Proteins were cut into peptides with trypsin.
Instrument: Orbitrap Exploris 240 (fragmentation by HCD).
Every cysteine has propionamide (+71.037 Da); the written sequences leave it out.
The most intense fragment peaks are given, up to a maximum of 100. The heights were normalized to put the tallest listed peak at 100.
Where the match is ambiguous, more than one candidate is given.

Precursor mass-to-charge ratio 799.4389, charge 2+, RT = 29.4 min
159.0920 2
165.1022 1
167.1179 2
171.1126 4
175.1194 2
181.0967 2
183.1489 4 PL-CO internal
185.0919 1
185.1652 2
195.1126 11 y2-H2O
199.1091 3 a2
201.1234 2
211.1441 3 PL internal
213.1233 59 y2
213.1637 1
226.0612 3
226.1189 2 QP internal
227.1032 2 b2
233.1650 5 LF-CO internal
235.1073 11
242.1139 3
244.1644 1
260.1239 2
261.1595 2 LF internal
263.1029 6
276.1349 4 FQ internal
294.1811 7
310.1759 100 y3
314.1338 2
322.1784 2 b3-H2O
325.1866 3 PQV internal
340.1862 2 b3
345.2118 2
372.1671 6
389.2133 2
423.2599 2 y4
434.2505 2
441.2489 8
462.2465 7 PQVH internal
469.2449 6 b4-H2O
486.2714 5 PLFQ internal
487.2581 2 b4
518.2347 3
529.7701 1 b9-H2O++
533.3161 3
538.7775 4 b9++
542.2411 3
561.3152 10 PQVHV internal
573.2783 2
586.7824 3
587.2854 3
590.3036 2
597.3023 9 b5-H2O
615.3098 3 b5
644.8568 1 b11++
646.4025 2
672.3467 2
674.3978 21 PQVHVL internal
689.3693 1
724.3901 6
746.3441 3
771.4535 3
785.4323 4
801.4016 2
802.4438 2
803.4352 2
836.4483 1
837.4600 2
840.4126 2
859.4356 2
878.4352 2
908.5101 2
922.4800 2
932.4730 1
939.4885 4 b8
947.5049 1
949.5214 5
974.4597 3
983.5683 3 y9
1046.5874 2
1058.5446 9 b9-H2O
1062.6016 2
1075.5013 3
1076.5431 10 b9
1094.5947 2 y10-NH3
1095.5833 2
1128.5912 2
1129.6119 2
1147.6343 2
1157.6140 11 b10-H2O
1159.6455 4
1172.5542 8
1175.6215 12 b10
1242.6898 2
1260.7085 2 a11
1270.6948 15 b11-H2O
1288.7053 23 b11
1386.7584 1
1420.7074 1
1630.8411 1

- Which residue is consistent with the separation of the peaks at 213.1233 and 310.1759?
  Observed 97.0526, residue mass 97.0528, matched to proline (P).

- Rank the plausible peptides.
  EPLFQPQVHVLPPP
Probability correct: 0.99

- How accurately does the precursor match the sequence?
  Referenced to the computed m/z of 799.4405, the error is -2.0 ppm.

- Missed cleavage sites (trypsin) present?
  Missed cleavages: none.